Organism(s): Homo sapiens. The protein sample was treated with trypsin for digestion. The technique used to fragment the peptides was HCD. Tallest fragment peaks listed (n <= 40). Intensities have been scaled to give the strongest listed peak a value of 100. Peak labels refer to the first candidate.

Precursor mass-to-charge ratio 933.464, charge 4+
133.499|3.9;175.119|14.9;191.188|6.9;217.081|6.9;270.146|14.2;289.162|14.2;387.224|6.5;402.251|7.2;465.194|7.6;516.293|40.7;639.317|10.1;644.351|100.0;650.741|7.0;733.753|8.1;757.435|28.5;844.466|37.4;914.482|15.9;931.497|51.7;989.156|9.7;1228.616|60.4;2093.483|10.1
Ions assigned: 175.119 y1, 289.162 y2, 402.251 y3, 516.293 y4, 644.351 y5, 757.435 y6, 844.466 y7, 931.497 y8, 387.224 b4, 914.482 y8-NH3, 270.146 b3-H2O, 217.081 ES internal
Interpretation: SSLVESDKEEQPDFLPRPTDGAASELSSIQNLNR via the M+1 peak
Certainty: 90%
Formula: C157H253N45O60
Calculated mass: 3728.8129 Da
Bond coverage: 9 of 33
Stretches of unproven order: S1-V4, E5-L26